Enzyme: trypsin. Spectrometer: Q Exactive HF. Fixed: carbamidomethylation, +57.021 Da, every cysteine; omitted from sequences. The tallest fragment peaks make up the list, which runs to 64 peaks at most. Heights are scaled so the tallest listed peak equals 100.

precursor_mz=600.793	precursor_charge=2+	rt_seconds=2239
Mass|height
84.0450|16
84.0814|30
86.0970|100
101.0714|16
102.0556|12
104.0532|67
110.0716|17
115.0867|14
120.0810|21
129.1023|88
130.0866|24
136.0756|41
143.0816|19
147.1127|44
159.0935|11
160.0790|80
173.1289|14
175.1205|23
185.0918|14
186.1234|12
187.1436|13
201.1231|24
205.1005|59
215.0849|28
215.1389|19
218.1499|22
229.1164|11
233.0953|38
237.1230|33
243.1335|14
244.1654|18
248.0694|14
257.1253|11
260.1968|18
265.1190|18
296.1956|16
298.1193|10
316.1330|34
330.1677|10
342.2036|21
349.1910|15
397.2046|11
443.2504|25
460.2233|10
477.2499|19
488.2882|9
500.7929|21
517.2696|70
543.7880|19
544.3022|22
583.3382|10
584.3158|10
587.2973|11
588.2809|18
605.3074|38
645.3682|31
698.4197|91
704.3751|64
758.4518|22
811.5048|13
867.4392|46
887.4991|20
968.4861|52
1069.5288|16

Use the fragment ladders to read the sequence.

Precursor neutral mass is 1199.571 Da (m/z 600.793, charge state 2+).

y ladder from the C-terminus, baseline water + proton = 19.018:
y1 147.1127: +128.0949 = K
y2 218.1499: +71.0372 = A
y3 349.1910: +131.0411 = M
y4 477.2499: +128.0589 = Q
y5 605.3074: +128.0575 = Q
y6 704.3751: +99.0677 = V
y7 867.4392: +163.0641 = Y
y8 968.4861: +101.0469 = T
y9 1069.5288: +101.0427 = T
From the last y ion to the intact peptide (MH+): 131.05 = M

Record: peptide MTTYVQQMAK, matched; mass 1199.568 Da, calculated.

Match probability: 0.99
Fragment matches:
Imm-Q-NH3	84.0450
Imm-K-NH3	84.0814
Imm-Q	101.0714
Imm-M	104.0532
y1-H2O+	129.1023
y1-NH3+	130.0866
Imm-Y	136.0756
y1+	147.1127
y2-NH3+	201.1231
a2+	205.1005
b2-H2O+	215.0849
y2+	218.1499
b2+	233.0953
b3-H2O+	316.1330
y3+	349.1910
y4-NH3+	460.2233
y4+	477.2499
y5-NH3+	588.2809
y5+	605.3074
y6+	704.3751
y7+	867.4392
y8+	968.4861
y9+	1069.5288
Probably co-isolated: LSIEIKPSTGR, charge 2, m/z 600.85; its peaks: y1+ 175.1205, b4+ 443.2504, y5+ 517.2696, y6+ 645.3682, y7+ 758.4518, y8+ 887.4991